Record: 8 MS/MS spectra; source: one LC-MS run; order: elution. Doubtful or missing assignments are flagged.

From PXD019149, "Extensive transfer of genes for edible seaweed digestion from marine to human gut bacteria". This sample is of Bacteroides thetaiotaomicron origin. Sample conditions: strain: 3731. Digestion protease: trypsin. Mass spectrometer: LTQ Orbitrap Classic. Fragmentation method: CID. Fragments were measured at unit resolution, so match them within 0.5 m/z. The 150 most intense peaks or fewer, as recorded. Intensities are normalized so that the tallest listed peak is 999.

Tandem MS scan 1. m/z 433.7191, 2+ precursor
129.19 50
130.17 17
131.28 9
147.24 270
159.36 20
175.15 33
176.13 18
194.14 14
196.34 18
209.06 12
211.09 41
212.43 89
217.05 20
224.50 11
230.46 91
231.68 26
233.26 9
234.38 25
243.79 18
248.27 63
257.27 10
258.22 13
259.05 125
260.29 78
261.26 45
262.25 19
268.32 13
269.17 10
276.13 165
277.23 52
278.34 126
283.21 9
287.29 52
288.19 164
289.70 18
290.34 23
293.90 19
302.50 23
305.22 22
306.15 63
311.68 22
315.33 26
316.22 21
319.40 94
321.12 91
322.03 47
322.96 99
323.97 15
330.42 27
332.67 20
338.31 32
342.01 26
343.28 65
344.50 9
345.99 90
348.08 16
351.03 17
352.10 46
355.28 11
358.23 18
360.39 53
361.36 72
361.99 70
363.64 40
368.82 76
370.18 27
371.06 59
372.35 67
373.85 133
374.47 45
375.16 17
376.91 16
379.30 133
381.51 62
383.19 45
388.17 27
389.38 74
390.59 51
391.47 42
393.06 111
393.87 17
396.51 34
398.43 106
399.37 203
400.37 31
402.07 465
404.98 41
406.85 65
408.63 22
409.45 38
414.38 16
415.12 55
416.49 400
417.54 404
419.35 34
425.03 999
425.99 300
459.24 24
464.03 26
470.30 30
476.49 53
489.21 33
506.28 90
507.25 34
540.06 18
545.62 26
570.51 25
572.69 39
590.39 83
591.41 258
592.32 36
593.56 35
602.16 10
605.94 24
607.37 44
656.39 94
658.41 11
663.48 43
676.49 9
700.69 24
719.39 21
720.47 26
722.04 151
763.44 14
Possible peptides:
  M[Oxidation]KN[Deamidated]DTLK (98%)
Molecular formula: C35H63N9O14S
Fragment ions: 147.24 [y1], 248.27 [a2], 259.05 [b2-NH3], 276.13 [b2], 361.36 [y3], 425.03 [precursor-H2O++], 489.21 [b4-NH3], 506.28 [b4], 507.25 [b4 isotope], 590.39 [b5-NH3], 591.41 [y5], 592.32 [y5 isotope], 607.37 [b5], 719.39 [y6], 720.47 [b6]

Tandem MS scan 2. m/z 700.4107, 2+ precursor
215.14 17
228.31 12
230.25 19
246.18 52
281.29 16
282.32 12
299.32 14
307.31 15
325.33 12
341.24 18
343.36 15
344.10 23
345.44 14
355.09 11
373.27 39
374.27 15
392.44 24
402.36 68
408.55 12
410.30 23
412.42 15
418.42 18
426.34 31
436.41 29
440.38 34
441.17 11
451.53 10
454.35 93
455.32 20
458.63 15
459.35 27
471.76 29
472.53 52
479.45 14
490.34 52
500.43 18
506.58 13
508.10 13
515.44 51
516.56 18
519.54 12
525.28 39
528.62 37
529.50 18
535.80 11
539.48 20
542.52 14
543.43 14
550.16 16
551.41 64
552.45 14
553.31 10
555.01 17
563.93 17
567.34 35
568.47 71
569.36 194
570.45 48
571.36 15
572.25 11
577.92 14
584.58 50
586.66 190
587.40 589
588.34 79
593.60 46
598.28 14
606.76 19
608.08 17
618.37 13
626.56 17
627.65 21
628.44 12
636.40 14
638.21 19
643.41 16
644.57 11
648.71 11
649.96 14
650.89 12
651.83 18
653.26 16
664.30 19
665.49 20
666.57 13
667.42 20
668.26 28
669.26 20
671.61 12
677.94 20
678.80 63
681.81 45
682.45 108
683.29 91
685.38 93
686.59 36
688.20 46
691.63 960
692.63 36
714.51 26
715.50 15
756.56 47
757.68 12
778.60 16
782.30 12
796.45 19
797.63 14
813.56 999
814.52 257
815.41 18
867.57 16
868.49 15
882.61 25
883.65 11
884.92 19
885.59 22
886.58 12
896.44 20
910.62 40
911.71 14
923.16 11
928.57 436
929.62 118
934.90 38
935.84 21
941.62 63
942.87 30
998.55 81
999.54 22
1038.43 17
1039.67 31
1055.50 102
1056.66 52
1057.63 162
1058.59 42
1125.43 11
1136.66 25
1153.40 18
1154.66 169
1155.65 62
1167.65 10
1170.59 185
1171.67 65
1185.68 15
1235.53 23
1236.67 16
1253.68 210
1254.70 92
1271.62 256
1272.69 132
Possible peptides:
  KTLEN[Deamidated]GAVALGVVK (99%)
Molecular formula: C62H110N16O20
Fragment ions: 246.18 [y2], 402.36 [y4], 454.35 [b4-H2O], 515.44 [y5], 516.56 [y5 isotope], 568.47 [y6-H2O], 569.36 [b5-H2O or y6-NH3], 586.66 [y6], 587.40 [b5], 588.34 [b5 isotope], 685.38 [y7], 691.63 [precursor-H2O++], 756.56 [y8], 757.68 [y8 isotope], 813.56 [y9], 885.59 [b9], 886.58 [b9 isotope], 928.57 [y10], 929.62 [y10 isotope], 998.55 [b10], 999.54 [b10 isotope], 1039.67 [y11-H2O], 1055.50 [b11], 1056.66 [b11 isotope], 1057.63 [y11], 1058.59 [y11 isotope], 1136.66 [b12-H2O], 1154.66 [b12], 1155.65 [b12 isotope], 1170.59 [y12], 1171.67 [y12 isotope], 1253.68 [b13], 1254.70 [b13 isotope], 1271.62 [y13], 1272.69 [y13 isotope]

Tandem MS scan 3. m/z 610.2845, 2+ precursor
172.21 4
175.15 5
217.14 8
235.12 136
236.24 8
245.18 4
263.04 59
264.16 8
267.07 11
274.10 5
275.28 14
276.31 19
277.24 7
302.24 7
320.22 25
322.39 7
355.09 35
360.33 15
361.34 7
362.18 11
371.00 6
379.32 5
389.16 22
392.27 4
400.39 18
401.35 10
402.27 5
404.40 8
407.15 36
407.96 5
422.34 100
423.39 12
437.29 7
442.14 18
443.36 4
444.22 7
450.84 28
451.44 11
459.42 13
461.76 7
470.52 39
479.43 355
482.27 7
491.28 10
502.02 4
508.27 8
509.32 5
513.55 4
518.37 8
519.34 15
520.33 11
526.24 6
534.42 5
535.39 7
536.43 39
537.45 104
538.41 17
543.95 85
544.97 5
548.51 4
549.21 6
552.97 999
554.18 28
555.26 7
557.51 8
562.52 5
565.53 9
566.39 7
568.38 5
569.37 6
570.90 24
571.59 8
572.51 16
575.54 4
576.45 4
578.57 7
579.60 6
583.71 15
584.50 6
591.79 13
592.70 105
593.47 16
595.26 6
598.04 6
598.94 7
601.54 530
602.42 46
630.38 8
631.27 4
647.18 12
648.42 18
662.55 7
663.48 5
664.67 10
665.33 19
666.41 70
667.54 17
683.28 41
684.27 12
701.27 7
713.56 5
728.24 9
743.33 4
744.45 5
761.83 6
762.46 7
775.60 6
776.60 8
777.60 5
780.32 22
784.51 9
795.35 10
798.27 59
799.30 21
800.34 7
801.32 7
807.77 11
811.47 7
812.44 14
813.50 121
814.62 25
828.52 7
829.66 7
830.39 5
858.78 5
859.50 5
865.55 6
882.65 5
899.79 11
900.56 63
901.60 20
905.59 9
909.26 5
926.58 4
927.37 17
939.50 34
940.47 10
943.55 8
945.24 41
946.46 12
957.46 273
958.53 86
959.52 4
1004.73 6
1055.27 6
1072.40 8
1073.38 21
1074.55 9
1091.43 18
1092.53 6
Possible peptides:
  DFGSFEN[Deamidated]FKK (99%)
Molecular formula: C57H78N12O18
Fragment ions: 235.12 [a2], 263.04 [b2], 320.22 [b3], 389.16 [b4-H2O], 407.15 [b4], 407.96 [b4 isotope], 422.34 [y3], 423.39 [y3 isotope], 450.84 [y7++], 479.43 [y8++], 537.45 [y4], 538.41 [y4 isotope], 543.95 [y9-H2O++], 552.97 [y9++], 601.54 [precursor-H2O++], 666.41 [y5], 667.54 [y5 isotope], 683.28 [b6], 684.27 [b6 isotope], 780.32 [b7-H2O], 798.27 [b7], 799.30 [b7 isotope], 813.50 [y6], 814.62 [y6 isotope], 900.56 [y7], 901.60 [y7 isotope], 939.50 [y8-H2O], 940.47 [y8-H2O isotope], 945.24 [b8], 957.46 [y8], 958.53 [y8 isotope], 1073.38 [b9], 1074.55 [b9 isotope]

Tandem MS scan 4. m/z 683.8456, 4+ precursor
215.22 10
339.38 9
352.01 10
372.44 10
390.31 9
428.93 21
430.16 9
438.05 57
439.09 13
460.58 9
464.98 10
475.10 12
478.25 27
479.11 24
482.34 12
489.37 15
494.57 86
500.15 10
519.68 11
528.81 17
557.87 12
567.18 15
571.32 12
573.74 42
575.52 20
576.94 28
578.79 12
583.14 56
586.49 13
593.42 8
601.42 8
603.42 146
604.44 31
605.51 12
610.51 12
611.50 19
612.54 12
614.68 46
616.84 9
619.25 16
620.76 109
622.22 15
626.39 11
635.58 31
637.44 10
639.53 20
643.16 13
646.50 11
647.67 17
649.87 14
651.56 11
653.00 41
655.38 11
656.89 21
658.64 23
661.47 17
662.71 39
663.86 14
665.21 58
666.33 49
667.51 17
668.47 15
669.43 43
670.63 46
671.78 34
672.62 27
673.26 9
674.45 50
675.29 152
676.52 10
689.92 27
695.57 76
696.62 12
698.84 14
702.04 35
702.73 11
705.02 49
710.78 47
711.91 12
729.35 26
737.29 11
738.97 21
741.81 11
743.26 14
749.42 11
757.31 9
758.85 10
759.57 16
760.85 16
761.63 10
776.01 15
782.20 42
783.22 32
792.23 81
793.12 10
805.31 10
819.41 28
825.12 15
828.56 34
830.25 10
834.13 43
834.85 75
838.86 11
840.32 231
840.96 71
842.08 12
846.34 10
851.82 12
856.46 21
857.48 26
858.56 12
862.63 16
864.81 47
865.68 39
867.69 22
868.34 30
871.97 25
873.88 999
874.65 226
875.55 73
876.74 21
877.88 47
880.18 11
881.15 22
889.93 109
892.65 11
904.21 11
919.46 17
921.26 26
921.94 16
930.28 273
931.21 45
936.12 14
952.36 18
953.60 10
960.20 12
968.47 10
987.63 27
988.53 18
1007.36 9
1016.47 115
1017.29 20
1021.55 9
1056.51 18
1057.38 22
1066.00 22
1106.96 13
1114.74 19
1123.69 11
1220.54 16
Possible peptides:
  ITFRPNPETGRPDTYLN[Deamidated]GVNVENK (90%)
Molecular formula: C119H186N34O40
Fragment ions: 494.57 [y9++ or b13+++], 603.42 [y5], 604.44 [y5 isotope], 620.76 [b16+++], 729.35 [b6], 792.23 [b14++], 840.32 [y22+++], 856.46 [y8-H2O], 873.88 [b15++ or y23+++], 889.93 [y16++], 930.28 [b16++], 1016.47 [b18++]

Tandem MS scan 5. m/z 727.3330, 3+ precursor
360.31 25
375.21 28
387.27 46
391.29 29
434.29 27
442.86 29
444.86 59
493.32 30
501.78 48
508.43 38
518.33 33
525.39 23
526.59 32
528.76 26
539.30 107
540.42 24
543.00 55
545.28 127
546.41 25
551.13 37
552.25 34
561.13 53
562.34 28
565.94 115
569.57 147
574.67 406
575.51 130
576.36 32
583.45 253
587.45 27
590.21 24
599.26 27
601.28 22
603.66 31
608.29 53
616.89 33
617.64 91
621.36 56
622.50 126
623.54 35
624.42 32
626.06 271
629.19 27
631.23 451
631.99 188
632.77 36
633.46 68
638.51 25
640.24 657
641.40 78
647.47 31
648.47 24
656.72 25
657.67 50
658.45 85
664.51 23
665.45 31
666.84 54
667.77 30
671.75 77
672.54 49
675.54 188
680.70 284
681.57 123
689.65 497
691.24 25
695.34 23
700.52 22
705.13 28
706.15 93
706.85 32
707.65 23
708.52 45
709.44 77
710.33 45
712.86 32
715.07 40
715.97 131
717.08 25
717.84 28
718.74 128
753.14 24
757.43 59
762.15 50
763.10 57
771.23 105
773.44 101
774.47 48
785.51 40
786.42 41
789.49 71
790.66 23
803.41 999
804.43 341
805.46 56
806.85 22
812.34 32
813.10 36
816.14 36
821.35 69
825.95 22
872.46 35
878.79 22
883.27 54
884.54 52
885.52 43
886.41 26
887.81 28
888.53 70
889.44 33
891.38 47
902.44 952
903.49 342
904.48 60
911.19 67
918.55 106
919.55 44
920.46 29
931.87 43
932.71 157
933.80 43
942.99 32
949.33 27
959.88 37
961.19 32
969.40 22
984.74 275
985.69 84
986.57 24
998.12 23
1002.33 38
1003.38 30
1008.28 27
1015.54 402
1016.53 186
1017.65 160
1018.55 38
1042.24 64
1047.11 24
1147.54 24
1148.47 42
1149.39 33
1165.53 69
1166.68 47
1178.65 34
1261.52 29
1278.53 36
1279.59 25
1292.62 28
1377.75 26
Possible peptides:
  PDM[Oxidation]GKLDDNYLVYTNYDK (99%)
Molecular formula: C96H142N22O34S
Fragment ions: 539.30 [y4], 540.42 [y4 isotope], 545.28 [b5], 546.41 [b5 isotope], 583.45 [b10++], 640.24 [y5], 658.45 [b6], 689.65 [b12++], 771.23 [b13++], 773.44 [b7], 774.47 [b7 isotope], 803.41 [y6], 804.43 [y6 isotope], 902.44 [y7], 903.49 [y7 isotope], 984.74 [y16++], 1015.54 [y8], 1016.53 [y8 isotope], 1165.53 [b10], 1166.68 [b10 isotope], 1178.65 [y9], 1278.53 [b11], 1279.59 [b11 isotope], 1292.62 [y10], 1377.75 [b12]

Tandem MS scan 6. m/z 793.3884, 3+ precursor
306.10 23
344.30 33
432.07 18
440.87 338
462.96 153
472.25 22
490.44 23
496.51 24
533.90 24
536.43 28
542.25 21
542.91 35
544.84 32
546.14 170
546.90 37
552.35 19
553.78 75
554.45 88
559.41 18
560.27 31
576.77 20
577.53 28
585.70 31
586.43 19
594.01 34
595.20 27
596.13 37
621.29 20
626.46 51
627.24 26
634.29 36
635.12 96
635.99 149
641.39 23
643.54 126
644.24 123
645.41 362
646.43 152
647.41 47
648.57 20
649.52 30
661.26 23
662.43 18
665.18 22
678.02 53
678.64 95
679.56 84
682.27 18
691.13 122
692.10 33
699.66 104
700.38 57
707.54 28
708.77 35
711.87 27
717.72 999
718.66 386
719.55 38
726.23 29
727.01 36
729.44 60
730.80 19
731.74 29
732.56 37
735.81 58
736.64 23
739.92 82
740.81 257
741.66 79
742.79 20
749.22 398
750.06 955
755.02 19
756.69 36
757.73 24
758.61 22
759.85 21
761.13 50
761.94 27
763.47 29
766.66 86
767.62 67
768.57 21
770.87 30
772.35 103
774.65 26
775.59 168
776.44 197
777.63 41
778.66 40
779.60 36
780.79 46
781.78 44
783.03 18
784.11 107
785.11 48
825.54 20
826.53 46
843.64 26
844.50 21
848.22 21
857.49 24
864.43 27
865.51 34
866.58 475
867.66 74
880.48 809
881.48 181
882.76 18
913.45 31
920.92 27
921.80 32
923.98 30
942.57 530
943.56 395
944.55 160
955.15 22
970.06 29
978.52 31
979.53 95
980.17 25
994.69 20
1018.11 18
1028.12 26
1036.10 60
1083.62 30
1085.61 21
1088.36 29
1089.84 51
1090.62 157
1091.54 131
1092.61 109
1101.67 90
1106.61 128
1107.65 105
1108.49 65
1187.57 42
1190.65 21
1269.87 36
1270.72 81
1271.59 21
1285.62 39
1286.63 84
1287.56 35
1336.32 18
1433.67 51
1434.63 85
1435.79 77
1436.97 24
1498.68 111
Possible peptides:
  RGFNAVPTVPMVPESQLDDM[Oxidation]R picked at isotope +3 (45%)
  RGFNAVPTVPM[Oxidation]VPESQ[Deamidated]LDDMR picked at isotope +2 (30%)
  RGFN[Deamidated]AVPTVPM[Oxidation]VPESQLDDMR picked at isotope +2 (15%)
Fragment ions (first sequence): 440.87 [y7++], 645.41 [b6], 646.43 [b6 isotope], 717.72 [y12++], 776.44 [y6-NH3], 777.63 [y6-NH3 isotope], 880.48 [y7], 881.48 [y7 isotope], 942.57 [b9], 943.56 [b9 isotope], 970.06 [b18++], 1106.61 [y9], 1107.65 [y9 isotope], 1433.67 [y12]

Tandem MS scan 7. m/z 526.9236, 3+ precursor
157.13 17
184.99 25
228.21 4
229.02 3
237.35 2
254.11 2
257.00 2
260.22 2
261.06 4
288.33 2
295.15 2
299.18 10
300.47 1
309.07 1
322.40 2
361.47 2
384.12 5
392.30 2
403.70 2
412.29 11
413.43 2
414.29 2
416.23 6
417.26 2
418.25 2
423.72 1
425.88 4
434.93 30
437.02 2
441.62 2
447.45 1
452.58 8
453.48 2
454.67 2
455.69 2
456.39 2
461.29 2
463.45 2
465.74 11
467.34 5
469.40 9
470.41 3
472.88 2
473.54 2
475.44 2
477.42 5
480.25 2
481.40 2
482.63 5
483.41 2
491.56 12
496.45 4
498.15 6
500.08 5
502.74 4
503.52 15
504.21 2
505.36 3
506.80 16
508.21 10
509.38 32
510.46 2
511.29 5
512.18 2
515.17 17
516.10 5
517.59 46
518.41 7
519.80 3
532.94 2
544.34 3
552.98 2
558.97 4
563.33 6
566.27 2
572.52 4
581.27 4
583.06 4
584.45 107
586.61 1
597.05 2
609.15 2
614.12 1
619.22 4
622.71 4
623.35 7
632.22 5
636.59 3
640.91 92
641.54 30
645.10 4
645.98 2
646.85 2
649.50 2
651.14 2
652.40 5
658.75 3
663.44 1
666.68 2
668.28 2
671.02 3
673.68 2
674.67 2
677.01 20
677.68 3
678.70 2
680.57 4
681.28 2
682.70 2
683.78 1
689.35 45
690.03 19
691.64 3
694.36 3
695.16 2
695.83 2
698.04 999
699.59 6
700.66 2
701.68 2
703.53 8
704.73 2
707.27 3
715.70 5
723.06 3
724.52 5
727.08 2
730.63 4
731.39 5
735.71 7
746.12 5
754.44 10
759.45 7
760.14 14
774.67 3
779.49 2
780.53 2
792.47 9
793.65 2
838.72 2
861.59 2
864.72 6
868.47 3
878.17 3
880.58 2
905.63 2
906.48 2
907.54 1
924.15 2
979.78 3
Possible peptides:
  ALNLDAIHDTVHEM (90%)
Molecular formula: C67H107N19O23S
Fragment ions: 184.99 [b2], 434.93 [y7++], 509.38 [b5-H2O], 510.46 [b5-H2O isotope], 517.59 [y9-H2O++], 584.45 [y10++], 640.91 [y11++], 698.04 [y12++]

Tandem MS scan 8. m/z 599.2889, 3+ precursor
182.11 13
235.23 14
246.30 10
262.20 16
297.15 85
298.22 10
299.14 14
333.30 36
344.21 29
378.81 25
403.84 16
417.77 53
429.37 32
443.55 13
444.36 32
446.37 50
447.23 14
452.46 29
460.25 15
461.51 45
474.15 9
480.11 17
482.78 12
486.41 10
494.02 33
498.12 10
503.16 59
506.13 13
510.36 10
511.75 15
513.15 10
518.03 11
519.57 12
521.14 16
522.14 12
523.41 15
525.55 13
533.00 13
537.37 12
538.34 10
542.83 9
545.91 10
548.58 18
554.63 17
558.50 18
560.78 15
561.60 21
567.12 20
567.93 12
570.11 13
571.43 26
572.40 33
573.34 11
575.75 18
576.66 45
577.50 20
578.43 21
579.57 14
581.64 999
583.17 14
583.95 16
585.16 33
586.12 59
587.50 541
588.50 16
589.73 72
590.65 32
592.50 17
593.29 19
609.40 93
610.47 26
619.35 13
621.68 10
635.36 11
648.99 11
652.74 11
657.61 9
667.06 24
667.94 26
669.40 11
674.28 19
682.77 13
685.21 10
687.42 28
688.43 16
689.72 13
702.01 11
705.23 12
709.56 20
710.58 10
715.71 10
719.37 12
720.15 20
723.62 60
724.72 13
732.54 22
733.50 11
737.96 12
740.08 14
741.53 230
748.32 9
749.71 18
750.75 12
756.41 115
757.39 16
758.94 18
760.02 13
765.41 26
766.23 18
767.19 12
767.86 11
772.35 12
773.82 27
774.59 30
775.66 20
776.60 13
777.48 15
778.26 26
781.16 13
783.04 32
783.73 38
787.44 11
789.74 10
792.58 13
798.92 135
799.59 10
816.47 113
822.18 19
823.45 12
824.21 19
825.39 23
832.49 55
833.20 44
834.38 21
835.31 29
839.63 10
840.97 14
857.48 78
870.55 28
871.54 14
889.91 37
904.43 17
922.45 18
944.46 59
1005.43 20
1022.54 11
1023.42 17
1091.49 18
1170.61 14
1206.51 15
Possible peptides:
  QAN[Deamidated]FKDFSTFYLADK (90%)
Molecular formula: C84H118N18O26
Fragment ions: 297.15 [b3-H2O], 333.30 [y3], 378.81 [y6++], 417.77 [b7-H2O++], 446.37 [y4], 447.23 [y4 isotope], 572.40 [b5-H2O], 573.34 [b5-H2O isotope], 609.40 [y5], 610.47 [y5 isotope], 667.94 [y11++], 687.42 [b6-H2O], 688.43 [b6-H2O isotope], 741.53 [y12++], 756.41 [y6], 757.39 [y6 isotope], 798.92 [y13++], 816.47 [b14-H2O++], 857.48 [y7], 944.46 [y8]